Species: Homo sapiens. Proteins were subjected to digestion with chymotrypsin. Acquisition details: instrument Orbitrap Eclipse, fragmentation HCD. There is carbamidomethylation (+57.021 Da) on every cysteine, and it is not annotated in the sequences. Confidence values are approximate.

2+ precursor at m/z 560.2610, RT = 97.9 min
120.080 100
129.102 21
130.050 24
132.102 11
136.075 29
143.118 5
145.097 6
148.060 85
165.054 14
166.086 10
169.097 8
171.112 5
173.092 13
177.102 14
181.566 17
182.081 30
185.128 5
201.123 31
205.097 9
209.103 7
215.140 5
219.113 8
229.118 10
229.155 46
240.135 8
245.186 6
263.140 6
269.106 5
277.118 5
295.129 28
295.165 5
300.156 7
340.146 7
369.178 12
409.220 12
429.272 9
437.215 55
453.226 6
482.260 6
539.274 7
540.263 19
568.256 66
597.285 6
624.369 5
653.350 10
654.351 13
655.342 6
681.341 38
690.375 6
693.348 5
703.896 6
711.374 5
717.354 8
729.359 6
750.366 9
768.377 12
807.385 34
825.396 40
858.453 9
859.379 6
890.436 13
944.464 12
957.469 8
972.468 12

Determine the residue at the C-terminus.
Glutamate, E.

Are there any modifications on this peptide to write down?
The answer is no.

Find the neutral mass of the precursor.
With 1.00728 as the proton mass, (m/z − 1.00728) × 2 = 1118.507 Da.

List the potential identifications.
DIAHMISGFE
Match confidence: 0.99

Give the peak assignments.
120.080,Imm-F
148.060,y1
568.256,b5
437.215,b4
825.396,b8
681.341,b6
807.385,b8-H2O
201.123,a2
295.129,y2
130.050,y1-H2O
540.263,a5
177.102,int(GF-CO)
409.220,a4
944.464,a9
972.468,b9
768.377,b7
653.350,a6
229.118,b2
205.097,int(GF)
750.366,b7-H2O
340.146,int(AHM)
300.156,b3
209.103,int(AH)
453.226,int(IAHM)
277.118,y2-H2O
185.128,int(IA)
269.106,int(HM)